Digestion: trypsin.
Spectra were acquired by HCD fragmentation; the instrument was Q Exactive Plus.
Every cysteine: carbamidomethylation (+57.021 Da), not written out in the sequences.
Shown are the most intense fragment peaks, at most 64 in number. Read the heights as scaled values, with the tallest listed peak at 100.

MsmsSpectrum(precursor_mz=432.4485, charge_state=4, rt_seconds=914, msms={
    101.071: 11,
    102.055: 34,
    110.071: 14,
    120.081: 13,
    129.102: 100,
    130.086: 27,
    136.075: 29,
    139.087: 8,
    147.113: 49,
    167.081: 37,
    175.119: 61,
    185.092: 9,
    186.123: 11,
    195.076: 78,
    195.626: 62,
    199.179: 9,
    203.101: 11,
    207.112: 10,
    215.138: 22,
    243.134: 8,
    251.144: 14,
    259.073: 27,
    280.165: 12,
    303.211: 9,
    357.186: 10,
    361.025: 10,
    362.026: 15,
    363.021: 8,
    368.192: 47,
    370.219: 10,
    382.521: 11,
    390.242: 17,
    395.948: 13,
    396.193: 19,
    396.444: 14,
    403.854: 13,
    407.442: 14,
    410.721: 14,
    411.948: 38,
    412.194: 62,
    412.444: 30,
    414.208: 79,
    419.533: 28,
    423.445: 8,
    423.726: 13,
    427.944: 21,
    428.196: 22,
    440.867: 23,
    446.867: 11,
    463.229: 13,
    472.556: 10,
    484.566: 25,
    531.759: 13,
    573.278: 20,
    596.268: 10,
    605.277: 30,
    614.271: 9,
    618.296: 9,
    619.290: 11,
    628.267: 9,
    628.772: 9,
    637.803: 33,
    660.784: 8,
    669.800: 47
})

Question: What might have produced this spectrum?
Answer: QM(ox)LEM(ox)EREEESKR
Confidence in the match: 0.98

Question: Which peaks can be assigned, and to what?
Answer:
101.071: a1
102.055: E immonium
175.119: y1
195.626: y3++
251.144: y4-H2O++
259.073: b2-NH3
303.211: y2
390.242: y3
403.854: y9+++
427.944: parent-H2O++++
428.196: parent-NH3++++
446.867: y10+++
484.566: y11+++
531.759: y8++
573.278: y9-CH4SO++
596.268: y9-H2O++
605.277: y9++
637.803: y10-CH4SO++
660.784: y10-H2O++
669.800: y10++

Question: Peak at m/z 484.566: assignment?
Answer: m/z 484.566 is y11+++: the last 11 residues (LEMEREEESKR), charge 3+.

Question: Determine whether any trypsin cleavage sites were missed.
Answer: 2 in total, after R7 and K12.

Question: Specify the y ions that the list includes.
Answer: y1, y2, y3, y8, y9, y10 and y11.

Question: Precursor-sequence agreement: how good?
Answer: That is an error of -0.7 ppm, since the calculated m/z is 432.4488.